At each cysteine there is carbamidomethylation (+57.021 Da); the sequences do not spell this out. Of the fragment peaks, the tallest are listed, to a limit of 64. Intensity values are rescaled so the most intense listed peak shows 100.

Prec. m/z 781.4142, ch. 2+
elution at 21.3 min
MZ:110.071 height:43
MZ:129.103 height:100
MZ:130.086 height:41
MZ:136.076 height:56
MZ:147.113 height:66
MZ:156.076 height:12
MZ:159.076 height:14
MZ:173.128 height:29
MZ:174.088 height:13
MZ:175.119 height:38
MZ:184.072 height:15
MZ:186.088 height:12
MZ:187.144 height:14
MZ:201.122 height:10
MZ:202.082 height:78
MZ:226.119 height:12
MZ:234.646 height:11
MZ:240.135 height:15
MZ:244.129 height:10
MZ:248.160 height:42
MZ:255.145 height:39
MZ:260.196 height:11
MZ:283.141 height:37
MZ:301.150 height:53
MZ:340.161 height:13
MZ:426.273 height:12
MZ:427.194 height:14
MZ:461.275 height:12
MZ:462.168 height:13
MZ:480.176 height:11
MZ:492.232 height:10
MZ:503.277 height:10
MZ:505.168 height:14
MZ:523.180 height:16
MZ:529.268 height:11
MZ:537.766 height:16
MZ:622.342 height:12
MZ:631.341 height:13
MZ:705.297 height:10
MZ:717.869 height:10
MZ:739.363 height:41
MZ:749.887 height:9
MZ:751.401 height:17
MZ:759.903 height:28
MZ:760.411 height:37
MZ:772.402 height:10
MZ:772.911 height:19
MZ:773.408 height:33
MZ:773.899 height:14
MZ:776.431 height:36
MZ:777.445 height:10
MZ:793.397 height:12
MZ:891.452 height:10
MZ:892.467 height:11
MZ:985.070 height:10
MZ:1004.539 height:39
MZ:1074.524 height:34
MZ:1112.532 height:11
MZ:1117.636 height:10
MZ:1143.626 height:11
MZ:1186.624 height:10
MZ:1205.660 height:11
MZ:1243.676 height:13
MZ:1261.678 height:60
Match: [Carbamyl]-GTVGSILDRKDETK
Confidence: confident
Molecular formula: C64H112N20O25
Monoisotopic mass: 1560.8107 Da
Precursor error: +2.0 ppm
Backbone bonds with an ion: 8 of 13
Protein's organism: Homo sapiens
Precursor neutral mass: 1560.814 Da
Order taken from the database: G1-T2, G4-I6, R9-K10, D11-E12
Fragment annotation: 129.103 = y1-H2O, 130.086 = y1-NH3, 147.113 = y1, 173.128 = internal TV-CO, 174.088 = a2, 184.072 = b2-H2O, 201.122 = internal TV, 202.082 = b2, 244.129 = internal KD, 248.160 = y2, 283.141 = b3-H2O, 301.150 = b3, 340.161 = b4-H2O, 427.194 = b5-H2O, 492.232 = y4, 622.342 = y11-H2O^2, 631.341 = y11^2, 772.402 = parent-H2O^2, 776.431 = y6, 891.452 = y7, 1004.539 = y8, 1243.676 = y11-H2O, 1261.678 = y11

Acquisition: Sample species: Homo sapiens. Sample details: material: lung tissue; clinical group: lung squamous cell carcinoma tumor; method: label-free LC-MS/MS, Q Exactive, basic reversed-phase fractionation; fraction: bRPLC fraction 09. Peptides were produced with trypsin as the protease. Acquired with HCD fragmentation.